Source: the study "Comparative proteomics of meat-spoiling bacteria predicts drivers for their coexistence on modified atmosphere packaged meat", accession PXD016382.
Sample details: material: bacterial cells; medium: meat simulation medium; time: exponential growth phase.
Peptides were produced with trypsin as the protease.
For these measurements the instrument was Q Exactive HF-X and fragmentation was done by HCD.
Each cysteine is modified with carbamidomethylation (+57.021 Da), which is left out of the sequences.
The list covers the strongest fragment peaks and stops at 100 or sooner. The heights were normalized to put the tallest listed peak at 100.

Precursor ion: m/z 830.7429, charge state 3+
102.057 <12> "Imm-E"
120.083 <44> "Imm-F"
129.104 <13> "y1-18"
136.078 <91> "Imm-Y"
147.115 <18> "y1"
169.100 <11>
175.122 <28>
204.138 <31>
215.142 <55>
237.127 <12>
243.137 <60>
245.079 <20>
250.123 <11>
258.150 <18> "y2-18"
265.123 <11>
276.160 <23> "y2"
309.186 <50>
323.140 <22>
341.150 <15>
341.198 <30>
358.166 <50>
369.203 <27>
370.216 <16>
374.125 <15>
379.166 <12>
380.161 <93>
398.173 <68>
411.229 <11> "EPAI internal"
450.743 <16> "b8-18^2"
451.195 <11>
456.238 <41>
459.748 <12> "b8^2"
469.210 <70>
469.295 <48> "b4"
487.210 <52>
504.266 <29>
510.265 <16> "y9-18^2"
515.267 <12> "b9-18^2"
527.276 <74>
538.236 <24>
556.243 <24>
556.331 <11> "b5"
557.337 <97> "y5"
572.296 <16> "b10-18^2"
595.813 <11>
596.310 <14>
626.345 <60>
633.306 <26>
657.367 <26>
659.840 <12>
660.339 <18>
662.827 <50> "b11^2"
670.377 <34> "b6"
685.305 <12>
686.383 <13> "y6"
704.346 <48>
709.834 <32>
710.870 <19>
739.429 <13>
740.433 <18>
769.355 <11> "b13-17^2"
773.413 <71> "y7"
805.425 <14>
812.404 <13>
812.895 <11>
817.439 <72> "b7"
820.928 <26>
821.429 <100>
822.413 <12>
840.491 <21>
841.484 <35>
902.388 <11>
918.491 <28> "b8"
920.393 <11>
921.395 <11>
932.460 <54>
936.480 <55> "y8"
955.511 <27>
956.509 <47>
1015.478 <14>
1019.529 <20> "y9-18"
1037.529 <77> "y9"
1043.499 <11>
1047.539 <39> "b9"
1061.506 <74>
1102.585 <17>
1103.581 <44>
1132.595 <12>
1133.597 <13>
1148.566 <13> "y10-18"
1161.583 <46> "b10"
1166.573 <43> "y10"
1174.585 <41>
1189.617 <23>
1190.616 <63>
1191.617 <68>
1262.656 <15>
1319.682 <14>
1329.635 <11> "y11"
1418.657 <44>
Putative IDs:
1) RNVVSNFTENYETYSEPAIEK - 99%
Modifications: none
Precursor error: +14.4 ppm
Explained intensity: 33%
Protein match: DUF262 domain-containing protein (CNY62_09885, A0A291KHV5)
Residues: 320-340
Taxon: Brochothrix thermosphacta
Probably mixed in: IEDELEDLAEYHGK [z=2] - y2 204.138, b2 243.137, y3 341.198, b3 358.166, b4 487.210, y4 504.266, y5 633.306, y6 704.346, y8 932.460, y9 1061.506, y10 1174.585, y12 1418.657